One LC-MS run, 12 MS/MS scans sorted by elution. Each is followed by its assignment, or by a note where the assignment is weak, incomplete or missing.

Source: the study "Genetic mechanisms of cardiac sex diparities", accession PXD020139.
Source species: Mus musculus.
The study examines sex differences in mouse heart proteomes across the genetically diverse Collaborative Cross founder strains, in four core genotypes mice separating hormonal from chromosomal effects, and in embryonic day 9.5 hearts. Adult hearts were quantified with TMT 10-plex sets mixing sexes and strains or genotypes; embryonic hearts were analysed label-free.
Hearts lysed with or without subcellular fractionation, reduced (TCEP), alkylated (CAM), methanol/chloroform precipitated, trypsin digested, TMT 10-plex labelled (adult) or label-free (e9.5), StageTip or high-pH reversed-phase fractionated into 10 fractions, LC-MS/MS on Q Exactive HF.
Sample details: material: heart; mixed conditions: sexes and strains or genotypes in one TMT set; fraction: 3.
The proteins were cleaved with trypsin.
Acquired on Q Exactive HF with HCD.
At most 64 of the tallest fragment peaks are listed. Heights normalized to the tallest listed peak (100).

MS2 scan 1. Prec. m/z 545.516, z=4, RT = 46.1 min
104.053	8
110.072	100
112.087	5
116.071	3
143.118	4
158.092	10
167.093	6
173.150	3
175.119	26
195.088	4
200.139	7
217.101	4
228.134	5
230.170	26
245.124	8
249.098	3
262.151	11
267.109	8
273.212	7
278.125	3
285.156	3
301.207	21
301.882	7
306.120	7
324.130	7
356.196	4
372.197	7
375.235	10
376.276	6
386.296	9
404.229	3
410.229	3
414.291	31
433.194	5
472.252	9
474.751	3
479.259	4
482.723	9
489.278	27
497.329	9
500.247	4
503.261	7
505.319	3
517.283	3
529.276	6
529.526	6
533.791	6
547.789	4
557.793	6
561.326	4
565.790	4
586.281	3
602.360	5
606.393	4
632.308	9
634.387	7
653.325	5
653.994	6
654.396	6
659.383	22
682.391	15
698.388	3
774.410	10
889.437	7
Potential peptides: {"(+229.16)-AIMHHEGHM(+15.99)DDGLNLSR isolated at M+1": 0.95}
Fragment ions:
ion	m/z
y_1	175.119
y_2	262.151
y_3	375.235
y_4	489.278
y_5	602.360
y_6	659.383
y_7	774.410
y_8	889.437
b_1	301.207
b_2	414.291
b_4	682.391
b_5^2	410.229
b_6^2	474.751
b_7^2	503.261
y_1-NH3	158.092
y_2-NH3	245.124
y_4-NH3	472.252
a_1	273.212
a_2	386.296
a_4	654.396
internal GH-CO	167.093
internal GH	195.088
internal LN-CO	200.139
internal LN	228.134
internal HE-H2O	249.098
internal HE	267.109
internal GLN	285.156
internal HEG-H2O	306.120
internal HEG	324.130
M immonium	104.053
H immonium	110.072
R-NH3 immonium	112.087
tag ion	230.170

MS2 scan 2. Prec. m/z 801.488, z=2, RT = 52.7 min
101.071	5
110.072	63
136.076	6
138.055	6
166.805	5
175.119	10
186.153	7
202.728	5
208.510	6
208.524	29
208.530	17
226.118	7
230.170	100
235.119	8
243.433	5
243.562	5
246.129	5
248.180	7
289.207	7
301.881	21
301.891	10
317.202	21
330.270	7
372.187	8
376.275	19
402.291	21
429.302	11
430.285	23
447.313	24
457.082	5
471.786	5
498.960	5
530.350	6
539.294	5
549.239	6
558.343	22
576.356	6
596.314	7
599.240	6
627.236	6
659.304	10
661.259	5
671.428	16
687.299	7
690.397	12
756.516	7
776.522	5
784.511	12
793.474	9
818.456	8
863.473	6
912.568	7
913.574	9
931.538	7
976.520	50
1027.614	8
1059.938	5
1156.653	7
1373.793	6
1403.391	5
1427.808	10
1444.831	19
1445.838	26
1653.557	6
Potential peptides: {"K(+229.16)AELLQNEAK(+229.16)": 0.80, "(+229.16)-KAELLQNEAK(+229.16)": 0.20}
Too few site-determining ions to place the modification firmly.
Fragment ions under the best match:
ion	m/z
y_1	376.275
y_2	447.313
y_3	576.356
y_4	690.397
y_5	818.456
y_6	931.538
b_2	429.302
b_3	558.343
b_4	671.428
b_5	784.511
b_6	912.568
y_2-NH3	430.285
a_1	330.270
a_3	530.350
a_5	756.516
Q immonium	101.071
tag ion	230.170

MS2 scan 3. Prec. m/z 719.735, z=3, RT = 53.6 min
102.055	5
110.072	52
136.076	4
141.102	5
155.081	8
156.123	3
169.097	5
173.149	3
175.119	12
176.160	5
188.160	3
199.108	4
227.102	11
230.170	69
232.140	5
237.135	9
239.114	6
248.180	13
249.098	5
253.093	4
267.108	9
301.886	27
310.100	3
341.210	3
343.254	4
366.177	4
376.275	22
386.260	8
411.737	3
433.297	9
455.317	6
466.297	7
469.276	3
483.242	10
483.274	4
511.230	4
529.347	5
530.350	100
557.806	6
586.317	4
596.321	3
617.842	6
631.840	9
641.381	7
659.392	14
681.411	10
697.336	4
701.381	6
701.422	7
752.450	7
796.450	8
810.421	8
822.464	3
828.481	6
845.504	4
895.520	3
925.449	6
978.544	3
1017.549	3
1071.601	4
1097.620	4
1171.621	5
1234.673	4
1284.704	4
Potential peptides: {"APEPK(+229.16)PEFHVHEPGK(+229.16)": 0.99}
Fragment ions:
ion	m/z
y_1	376.275
y_2	433.297
y_3	530.350
y_4	659.392
y_5	796.450
y_6	895.520
b_2	169.097
b_5	752.450
b_7	978.544
b_9^2	631.840
y_4-H2O	641.381
a_2	141.102
internal PG	155.081
internal PE-CO	199.108
internal PE	227.102
internal HV	237.135
internal HE-CO	239.114
internal HE-H2O	249.098
internal HE	267.108
internal VHE	366.177
internal PK(+229.16)	455.317
internal PEFH	511.230
internal PEPK(+229.16)	681.411
internal PK(+229.16)PEF	828.481
E immonium	102.055
H immonium	110.072
tag ion	230.170

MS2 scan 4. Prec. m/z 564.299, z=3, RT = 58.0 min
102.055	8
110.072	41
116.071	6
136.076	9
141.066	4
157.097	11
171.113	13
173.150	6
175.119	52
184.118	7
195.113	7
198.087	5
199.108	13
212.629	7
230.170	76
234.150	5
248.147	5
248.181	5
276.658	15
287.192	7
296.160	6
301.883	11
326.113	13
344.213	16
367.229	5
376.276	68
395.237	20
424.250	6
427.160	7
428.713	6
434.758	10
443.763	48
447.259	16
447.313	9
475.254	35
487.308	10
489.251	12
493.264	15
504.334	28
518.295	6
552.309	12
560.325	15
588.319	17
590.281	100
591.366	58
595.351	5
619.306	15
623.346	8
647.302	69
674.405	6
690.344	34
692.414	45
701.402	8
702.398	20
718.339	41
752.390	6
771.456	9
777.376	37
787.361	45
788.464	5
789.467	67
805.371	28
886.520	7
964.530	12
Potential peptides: {"(+229.16)-GGMN(+0.98)GASPPTSQK(+229.16)": 0.99}
Fragment ions:
ion	m/z
y_1	376.276
y_2	504.334
y_3	591.366
y_4	692.414
y_5	789.467
y_5^2	395.237
y_6	886.520
y_6^2	443.763
b_1	287.192
b_2	344.213
b_3	475.254
b_4	590.281
b_5	647.302
b_6	718.339
b_7	805.371
y_2-NH3	487.308
y_4-H2O	674.405
y_5-H2O	771.456
y_6-H2O^2	434.758
b_7-H2O	787.361
a_3	447.259
a_5	619.306
a_6	690.344
a_7	777.376
internal PT-CO	171.113
internal PP	195.113
internal PT	199.108
internal PPT	296.160
tag ion	230.170

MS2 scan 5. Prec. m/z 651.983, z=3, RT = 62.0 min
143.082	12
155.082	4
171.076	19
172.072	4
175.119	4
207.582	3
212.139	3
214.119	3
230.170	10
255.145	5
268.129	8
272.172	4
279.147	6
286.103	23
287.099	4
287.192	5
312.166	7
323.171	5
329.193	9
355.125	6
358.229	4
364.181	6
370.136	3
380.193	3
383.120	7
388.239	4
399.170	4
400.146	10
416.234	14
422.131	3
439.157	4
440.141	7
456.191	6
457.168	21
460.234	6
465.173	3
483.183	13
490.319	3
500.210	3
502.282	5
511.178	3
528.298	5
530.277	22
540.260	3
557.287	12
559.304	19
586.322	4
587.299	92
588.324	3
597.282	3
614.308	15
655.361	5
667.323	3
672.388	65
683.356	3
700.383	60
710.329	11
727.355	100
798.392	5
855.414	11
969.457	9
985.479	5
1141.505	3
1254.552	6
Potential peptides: {"(+229.16)-GENGLP(+15.99)GDNGAP(+15.99)GPMGPR": 0.90}
Fragment ions:
ion	m/z
y_1	175.119
y_2	272.172
y_3	329.193
y_4	460.234
y_5	557.287
y_5^2	279.147
y_6	614.308
y_7	727.355
y_7^2	364.181
y_8	798.392
y_9	855.414
y_10	969.457
y_12	1141.505
y_13	1254.552
b_1	287.192
b_2	416.234
b_3	530.277
b_4	587.299
b_5	700.383
b_8	985.479
y_2-NH3	255.145
y_3-NH3	312.166
y_5-NH3	540.260
y_6-NH3	597.282
y_7-NH3	710.329
b_5-NH3	683.356
a_2	388.239
a_3	502.282
a_4	559.304
a_5	672.388
internal P(+15.99)G-CO	143.082
internal GP	155.082
internal P(+15.99)G	171.076
internal NG	172.072
internal P(+15.99)GP	268.129
internal P(+15.99)GD	286.103
internal GDN	287.099
internal P(+15.99)GPM	399.170
internal P(+15.99)GDN	400.146
internal P(+15.99)GPMG	456.191
internal P(+15.99)GDNG	457.168
tag ion	230.170

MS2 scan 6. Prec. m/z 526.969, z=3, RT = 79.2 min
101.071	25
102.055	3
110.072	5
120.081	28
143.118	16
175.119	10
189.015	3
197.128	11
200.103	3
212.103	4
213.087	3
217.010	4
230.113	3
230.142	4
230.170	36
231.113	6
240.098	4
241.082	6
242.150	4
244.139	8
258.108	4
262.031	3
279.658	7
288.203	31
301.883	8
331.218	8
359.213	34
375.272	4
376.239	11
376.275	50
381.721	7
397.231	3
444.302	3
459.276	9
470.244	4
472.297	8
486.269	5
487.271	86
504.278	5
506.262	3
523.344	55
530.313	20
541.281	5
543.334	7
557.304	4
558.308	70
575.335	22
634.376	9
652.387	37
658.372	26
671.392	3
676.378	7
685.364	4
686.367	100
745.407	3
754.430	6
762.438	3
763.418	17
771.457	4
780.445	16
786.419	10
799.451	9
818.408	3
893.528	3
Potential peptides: {"(+229.16)-EQAQIQEFK(+229.16)": 0.99}
Fragment ions:
ion	m/z
y_1	376.275
y_2	523.344
y_3	652.387
y_4	780.445
y_5	893.528
b_1	359.213
b_2	487.271
b_3	558.308
b_4	686.367
b_5	799.451
y_3-H2O	634.376
y_4-H2O	762.438
y_4-NH3	763.418
y_4-H2O^2	381.721
b_2-NH3	470.244
b_3-NH3	541.281
a_1	331.218
a_2	459.276
a_3	530.313
a_4	658.372
a_5	771.457
internal QA	200.103
internal QE-CO	230.113
internal QE-H2O	240.098
internal QI	242.150
internal QE	258.108
Q immonium	101.071
E immonium	102.055
F immonium	120.081
tag ion	230.170

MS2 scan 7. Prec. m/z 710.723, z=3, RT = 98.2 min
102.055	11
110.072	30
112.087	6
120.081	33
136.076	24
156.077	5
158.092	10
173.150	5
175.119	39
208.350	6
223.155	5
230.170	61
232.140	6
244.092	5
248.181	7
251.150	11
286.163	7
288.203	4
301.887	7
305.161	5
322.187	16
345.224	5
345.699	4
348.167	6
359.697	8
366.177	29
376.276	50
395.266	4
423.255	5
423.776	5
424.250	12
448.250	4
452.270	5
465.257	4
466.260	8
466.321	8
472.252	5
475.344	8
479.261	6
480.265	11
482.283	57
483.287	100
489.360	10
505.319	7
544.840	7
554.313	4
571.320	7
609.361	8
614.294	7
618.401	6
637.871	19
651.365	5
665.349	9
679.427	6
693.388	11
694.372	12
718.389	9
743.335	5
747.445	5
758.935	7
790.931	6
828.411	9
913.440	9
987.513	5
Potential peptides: {"(+229.16)-K(+229.16)TTGLEEGIEYEFR": 0.99}
Fragment ions:
ion	m/z
y_1	175.119
y_2	322.187
y_4	614.294
y_5	743.335
y_7	913.440
b_3^2	395.266
b_4^2	423.776
b_6^2	544.840
b_7^2	609.361
b_8^2	637.871
b_10^2	758.935
y_1-NH3	158.092
y_2-NH3	305.161
E immonium	102.055
R-NH3 immonium	112.087
F immonium	120.081
Y immonium	136.076
tag ion	230.170

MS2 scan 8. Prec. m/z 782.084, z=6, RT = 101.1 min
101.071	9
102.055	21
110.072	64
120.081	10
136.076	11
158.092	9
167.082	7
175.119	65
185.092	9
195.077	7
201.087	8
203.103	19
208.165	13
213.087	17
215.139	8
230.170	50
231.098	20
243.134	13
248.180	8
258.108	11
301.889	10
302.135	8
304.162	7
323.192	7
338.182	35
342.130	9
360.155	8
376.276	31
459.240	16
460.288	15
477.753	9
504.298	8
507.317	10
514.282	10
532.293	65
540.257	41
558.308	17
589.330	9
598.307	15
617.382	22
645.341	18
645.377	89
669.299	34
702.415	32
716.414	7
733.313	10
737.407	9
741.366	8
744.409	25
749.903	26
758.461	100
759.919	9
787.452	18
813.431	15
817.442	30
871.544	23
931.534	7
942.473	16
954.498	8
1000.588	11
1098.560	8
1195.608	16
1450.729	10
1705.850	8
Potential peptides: {"(+229.16)-TNSILLETEAADLGNEDHNK(+229.16)K(+229.16)PGTPGTPGSHDLETALR isolated at M+1": 0.85}
Fragment ions:
ion	m/z
y_1	175.119
y_4	460.288
y_5	589.330
y_6	702.415
y_7	817.442
y_8	954.498
y_8^2	477.753
y_10	1098.560
y_11	1195.608
y_11^2	598.307
y_14	1450.729
y_17	1705.850
b_3	532.293
b_4	645.377
b_5	758.461
b_6	871.544
b_7	1000.588
y_1-NH3	158.092
b_3-H2O	514.282
a_3	504.298
a_4	617.382
internal EA	201.087
internal ET-CO	203.103
internal ET-H2O	213.087
internal LE-CO	215.139
internal ET	231.098
internal LE	243.134
internal AAD	258.108
internal TEA	302.135
E immonium	102.055
H immonium	110.072
tag ion	230.170

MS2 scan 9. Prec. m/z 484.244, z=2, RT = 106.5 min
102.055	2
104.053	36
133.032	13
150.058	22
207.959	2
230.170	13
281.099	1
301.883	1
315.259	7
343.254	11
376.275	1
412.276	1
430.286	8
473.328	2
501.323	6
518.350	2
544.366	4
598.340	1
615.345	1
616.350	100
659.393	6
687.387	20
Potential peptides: {"(+229.16)-ISADAMM": 0.99}
Fragment ions:
ion	m/z
y_1	150.058
y_2	281.099
b_1	343.254
b_2	430.286
b_3	501.323
b_4	616.350
b_5	687.387
b_2-H2O	412.276
b_4-H2O	598.340
a_1	315.259
a_3	473.328
a_5	659.393
M immonium	104.053
tag ion	230.170

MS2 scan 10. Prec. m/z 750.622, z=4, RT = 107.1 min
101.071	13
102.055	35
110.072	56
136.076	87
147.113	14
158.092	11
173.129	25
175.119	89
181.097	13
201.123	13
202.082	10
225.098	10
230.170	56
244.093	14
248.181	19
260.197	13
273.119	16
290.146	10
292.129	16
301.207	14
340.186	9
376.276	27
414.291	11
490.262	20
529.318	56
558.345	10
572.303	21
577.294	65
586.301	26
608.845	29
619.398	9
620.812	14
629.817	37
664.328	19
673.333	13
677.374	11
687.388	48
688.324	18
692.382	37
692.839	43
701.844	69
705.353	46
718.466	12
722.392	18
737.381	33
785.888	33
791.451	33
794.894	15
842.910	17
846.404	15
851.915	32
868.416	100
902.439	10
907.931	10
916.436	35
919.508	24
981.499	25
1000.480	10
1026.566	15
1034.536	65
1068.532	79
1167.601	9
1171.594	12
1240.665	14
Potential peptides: {"(+229.16)-ALDYVQDHSSGVSNEVSIYQSSIDR isolated at M+1": 0.99}
Fragment ions:
ion	m/z
y_1	175.119
y_2	290.146
y_4	490.262
y_5	577.294
y_6	705.353
y_7	868.416
y_8	981.499
y_9	1068.532
y_10	1167.601
b_1	301.207
b_2	414.291
b_3	529.318
b_4	692.382
b_5	791.451
b_6	919.508
b_7	1034.536
b_8	1171.594
b_8^2	586.301
b_9^2	629.817
b_10^2	673.333
b_11^2	701.844
b_13^2	794.894
b_14^2	851.915
b_15^2	916.436
y_1-NH3	158.092
y_2-NH3	273.119
y_6-NH3	688.324
b_9-H2O^2	620.812
b_10-H2O^2	664.328
b_11-H2O^2	692.839
b_13-H2O^2	785.888
b_14-H2O^2	842.910
b_15-NH3^2	907.931
b_17-H2O^2	1000.480
internal SI-CO	173.129
internal SI	201.123
internal SN	202.082
internal HS	225.098
internal QD	244.093
internal YQ	292.129
Q immonium	101.071
E immonium	102.055
H immonium	110.072
Y immonium	136.076
tag ion	230.170

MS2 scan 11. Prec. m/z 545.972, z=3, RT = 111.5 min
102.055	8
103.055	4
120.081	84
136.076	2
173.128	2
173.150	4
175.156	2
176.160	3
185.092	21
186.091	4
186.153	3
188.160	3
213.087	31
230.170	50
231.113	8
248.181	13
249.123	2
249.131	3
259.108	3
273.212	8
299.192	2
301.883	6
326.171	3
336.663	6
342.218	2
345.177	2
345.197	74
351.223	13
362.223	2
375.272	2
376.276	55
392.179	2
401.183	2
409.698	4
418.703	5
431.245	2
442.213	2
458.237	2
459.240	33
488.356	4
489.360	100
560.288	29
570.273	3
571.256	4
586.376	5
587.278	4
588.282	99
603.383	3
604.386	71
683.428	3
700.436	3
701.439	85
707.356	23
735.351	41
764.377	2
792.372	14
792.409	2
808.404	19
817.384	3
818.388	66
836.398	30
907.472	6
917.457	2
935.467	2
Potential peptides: {"(+229.16)-N(+0.98)NEFTVPDLK(+229.16)": 0.98}
Fragment ions:
ion	m/z
y_1	376.276
y_2	489.360
y_3	604.386
y_4	701.439
y_4^2	351.223
b_1	345.197
b_2	459.240
b_3	588.282
b_4	735.351
b_5	836.398
b_6	935.467
y_3-H2O	586.376
y_4-H2O	683.428
y_4-H2O^2	342.218
b_2-NH3	442.213
b_3-H2O	570.273
b_3-NH3	571.256
b_5-H2O	818.388
b_6-H2O	917.457
a_2	431.245
a_3	560.288
a_4	707.356
a_5	808.404
a_6	907.472
internal PD-CO	185.092
internal PD	213.087
internal FT-H2O	231.113
internal FT	249.123
internal PDL	326.171
E immonium	102.055
F immonium	120.081
tag ion	230.170

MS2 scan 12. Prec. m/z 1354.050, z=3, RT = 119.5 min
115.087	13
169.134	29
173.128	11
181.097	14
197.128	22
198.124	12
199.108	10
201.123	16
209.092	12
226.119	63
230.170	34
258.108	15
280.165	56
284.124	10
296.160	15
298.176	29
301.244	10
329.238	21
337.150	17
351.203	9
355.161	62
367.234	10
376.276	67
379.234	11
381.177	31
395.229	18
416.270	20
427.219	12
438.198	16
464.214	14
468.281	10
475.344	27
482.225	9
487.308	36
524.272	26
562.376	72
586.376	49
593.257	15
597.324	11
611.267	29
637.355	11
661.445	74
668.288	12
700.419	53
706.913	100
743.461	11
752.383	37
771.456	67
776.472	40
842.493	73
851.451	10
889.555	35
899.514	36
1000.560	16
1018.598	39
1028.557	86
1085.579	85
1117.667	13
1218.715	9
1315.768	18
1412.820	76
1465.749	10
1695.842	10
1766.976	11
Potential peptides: {"(+229.16)-VSAVNAAGEGPPGETEPVTVAEPQEPPTVELDVSVK(+229.16) isolated at M+2": 0.99}
Fragment ions:
ion	m/z
y_1	376.276
y_2	475.344
y_3	562.376
y_4	661.445
y_5	776.472
y_6	889.555
y_7	1018.598
y_8	1117.667
y_9	1218.715
y_10	1315.768
y_11	1412.820
y_11^2	706.913
y_14	1766.976
b_1	329.238
b_2	416.270
b_3	487.308
b_4	586.376
b_5	700.419
b_6	771.456
b_7	842.493
b_8	899.514
b_9	1028.557
b_10	1085.579
b_14	1465.749
b_16	1695.842
a_1	301.244
a_6	743.461
a_9	1000.560
internal PV-CO	169.134
internal VT-CO	173.128
internal PT-H2O	181.097
internal PV	197.128
internal PQ-CO	198.124
internal PT	199.108
internal VT	201.123
internal PQ	226.119
internal QE	258.108
internal PVT-H2O	280.165
internal EGP	284.124
internal PPT	296.160
internal PVT	298.176
internal EPQ-H2O	337.150
internal EPQ	355.161
internal EGPP	381.177
internal PPTV	395.229
internal TEPV	427.219
internal PVTVA	468.281
internal PPGET	482.225
internal PPTVE	524.272
internal PVTVAE	597.324
internal PPGETE	611.267
internal PPTVEL	637.355
tag ion	230.170